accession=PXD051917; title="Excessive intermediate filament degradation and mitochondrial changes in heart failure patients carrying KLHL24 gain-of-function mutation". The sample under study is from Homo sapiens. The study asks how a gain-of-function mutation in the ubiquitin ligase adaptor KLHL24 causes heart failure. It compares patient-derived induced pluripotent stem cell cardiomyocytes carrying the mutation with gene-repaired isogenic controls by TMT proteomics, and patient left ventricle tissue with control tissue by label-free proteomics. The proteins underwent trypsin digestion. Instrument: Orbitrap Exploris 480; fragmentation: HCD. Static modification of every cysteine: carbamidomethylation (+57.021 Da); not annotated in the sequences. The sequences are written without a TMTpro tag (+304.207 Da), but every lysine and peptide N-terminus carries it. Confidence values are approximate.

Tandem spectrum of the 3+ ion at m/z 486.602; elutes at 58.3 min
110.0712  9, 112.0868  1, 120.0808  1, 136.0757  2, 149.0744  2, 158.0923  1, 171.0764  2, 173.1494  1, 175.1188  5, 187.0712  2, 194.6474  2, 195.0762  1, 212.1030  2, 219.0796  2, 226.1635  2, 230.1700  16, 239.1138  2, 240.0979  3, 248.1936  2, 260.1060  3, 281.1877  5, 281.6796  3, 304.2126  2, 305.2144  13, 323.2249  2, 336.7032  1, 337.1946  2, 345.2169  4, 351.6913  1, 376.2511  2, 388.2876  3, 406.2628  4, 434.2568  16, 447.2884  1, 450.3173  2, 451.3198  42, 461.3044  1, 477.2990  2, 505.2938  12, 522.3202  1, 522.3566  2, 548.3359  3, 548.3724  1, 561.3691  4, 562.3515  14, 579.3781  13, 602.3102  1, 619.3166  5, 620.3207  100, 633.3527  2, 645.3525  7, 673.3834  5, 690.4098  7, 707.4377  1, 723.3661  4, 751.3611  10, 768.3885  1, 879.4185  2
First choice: EADMQQK
Certainty: secure
Explained intensity: 70%
Backbone bonds with an ion: 6 of 6
Ions assigned:
ion	m/z
b3	620.3207
y1	451.3198
b1	434.2568
y2-NH3	562.3515
intact tag	305.2144
y2	579.3781
b2	505.2938
b4	751.3611
y3-NH3	690.4098
a1	406.2628
y2-H2O	561.3691
a4	723.3661
y2-NH3++	281.6796
int MQ	260.1060
int AD	187.0712
a2	477.2990
y1++	226.1635
b5	879.4185
b3-H2O	602.3102
y3	707.4377